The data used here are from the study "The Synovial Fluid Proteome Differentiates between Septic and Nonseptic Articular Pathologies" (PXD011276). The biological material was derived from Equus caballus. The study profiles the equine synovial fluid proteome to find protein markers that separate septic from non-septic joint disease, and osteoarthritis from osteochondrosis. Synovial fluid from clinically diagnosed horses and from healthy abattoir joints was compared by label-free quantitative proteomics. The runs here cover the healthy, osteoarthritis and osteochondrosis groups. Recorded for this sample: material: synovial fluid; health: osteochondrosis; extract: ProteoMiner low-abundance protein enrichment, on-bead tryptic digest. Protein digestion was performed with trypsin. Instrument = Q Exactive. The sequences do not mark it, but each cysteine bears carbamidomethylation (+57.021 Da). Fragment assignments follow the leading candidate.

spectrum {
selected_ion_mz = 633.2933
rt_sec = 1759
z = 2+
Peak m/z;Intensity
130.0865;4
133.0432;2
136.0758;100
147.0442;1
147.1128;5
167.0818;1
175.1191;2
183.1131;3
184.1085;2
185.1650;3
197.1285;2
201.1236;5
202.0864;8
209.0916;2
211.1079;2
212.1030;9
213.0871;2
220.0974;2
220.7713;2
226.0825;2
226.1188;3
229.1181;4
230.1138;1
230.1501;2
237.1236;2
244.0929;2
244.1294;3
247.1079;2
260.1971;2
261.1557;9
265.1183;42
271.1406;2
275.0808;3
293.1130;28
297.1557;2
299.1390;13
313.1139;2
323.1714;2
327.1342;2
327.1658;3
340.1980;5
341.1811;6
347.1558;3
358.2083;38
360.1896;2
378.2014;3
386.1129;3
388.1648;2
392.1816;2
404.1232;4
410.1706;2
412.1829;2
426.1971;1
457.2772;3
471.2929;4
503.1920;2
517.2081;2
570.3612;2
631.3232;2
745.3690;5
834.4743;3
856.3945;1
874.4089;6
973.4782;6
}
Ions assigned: 147.1128 (y1), 261.1557 (y2), 358.2083 (y3), 471.2929 (y4), 631.3232 (y5), 745.3690 (y6), 874.4089 (y7), 973.4782 (y8), 293.1130 (b2), 392.1816 (b3), 130.0865 (y1-NH3), 244.1294 (y2-NH3), 340.1980 (y3-H2O), 341.1811 (y3-NH3), 856.3945 (y7-H2O), 265.1183 (a2), 184.1085 (int. PN-CO), 201.1236 (int. EV-CO), 211.1079 (int. EV-H2O), 212.1030 (int. PN), 226.0825 (int. EN-H2O), 229.1181 (int. EV), 244.0929 (int. EN), 275.0808 (int. NC), 386.1129 (int. ENC-H2O), 388.1648 (int. NCL), 404.1232 (int. ENC), 503.1920 (int. VENC), 517.2081 (int. ENCL), 133.0432 (Imm-C(cam)), 136.0758 (Imm-Y)
Proposed sequence: YEVENCLPNK (high)
Mods: only the fixed ones
Theoretical neutral mass: 1264.5758 Da
Error: -3.0 ppm
Share of listed intensity explained: 78%
Bonds covered: 8 of 9
Species: Equus caballus
Residues the ladder does not order: Y1-E2